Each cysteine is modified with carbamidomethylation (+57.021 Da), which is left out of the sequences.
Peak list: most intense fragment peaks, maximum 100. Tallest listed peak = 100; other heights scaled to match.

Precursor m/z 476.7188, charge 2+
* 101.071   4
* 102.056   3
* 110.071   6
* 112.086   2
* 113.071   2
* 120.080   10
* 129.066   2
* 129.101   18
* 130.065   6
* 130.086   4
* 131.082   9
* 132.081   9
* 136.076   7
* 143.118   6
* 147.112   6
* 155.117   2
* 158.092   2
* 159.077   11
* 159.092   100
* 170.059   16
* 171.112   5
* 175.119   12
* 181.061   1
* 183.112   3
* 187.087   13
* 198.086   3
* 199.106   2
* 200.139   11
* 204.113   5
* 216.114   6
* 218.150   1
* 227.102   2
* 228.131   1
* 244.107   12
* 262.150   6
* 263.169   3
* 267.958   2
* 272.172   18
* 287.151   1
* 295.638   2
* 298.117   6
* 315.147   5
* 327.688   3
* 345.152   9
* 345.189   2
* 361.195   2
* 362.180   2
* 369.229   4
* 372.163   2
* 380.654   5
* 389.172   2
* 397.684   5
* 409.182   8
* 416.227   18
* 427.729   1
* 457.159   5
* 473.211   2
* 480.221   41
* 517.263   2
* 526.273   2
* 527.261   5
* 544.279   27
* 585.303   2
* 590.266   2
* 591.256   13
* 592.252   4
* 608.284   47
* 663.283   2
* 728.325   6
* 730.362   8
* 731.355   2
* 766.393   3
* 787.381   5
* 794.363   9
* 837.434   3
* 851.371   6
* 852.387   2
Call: TGWQAM[Oxidation]SR, probability 0.99
PTMs: oxidation on M6
Precursor mass error: -0.2 ppm
Matched intensity: 62%
Backbone bonds with an ion: 7 of 7
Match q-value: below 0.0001
Organism: Arabidopsis thaliana
Neutral mass: 951.423 Da
Residues the ladder does not order: none
Peak assignments: y1 = 175.119, y2 = 262.150, y3 = 409.182, y4 = 480.221, y5 = 608.284, y6 = 794.363, y6(2+) = 397.684, y7 = 851.371, b2 = 159.077, b3 = 345.152, b4 = 473.211, y1-17 = 158.092, y3-64 = 345.189, y4-64 = 416.227, y5-64 = 544.279, y5-18 = 590.266, y5-17 = 591.256, y5-18(2+) = 295.638, y6-64 = 730.362, y6-17(2+) = 389.172, y7-64 = 787.381, a2 = 131.082, int(GW-28) = 216.114, int(GW) = 244.107, int(WQ-28) = 287.151, int(WQ) = 315.147, int(GWQ) = 372.163, immonium Q = 101.071, immonium R-17 = 112.086, immonium W = 159.092

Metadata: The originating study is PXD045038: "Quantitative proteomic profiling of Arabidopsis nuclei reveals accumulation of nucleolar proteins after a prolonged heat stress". Sample origin: Arabidopsis thaliana. Digestion of the proteins employed trypsin. Spectrometer: Q Exactive Plus.